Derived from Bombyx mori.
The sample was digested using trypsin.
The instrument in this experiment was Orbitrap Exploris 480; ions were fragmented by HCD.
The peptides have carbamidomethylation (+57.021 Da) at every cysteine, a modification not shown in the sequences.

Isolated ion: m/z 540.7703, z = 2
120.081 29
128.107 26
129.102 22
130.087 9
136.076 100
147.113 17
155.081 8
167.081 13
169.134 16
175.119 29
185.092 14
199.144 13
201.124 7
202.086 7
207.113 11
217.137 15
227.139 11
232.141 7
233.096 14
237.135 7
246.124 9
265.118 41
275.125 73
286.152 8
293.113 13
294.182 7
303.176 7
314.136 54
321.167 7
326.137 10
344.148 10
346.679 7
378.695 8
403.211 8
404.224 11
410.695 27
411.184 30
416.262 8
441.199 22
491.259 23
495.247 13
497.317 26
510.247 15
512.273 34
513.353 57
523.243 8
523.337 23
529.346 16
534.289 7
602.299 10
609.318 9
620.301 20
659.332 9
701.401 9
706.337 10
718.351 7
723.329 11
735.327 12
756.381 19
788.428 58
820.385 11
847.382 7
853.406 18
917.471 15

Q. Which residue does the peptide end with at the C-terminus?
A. Arginine, symbol R.

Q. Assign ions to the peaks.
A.
175.119	y(1)
303.176	y(2)
416.262	y(3)
529.346	y(4)
701.401	y(6)
788.428	y(7)
917.471	y(8)
293.113	b(2)
286.152	y(2)-NH3
265.118	a(2)
136.076	Y immonium

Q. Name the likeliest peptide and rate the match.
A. YESGDILQR
Confidence in the match: firm

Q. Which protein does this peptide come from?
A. Mitochondrial single-stranded DNA-binding protein (732919, Q1HQ48), residues 72 to 80.

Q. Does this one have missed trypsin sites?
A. The peptide contains none.

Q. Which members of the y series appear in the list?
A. y1, y2, y3, y4, y6, y7 and y8.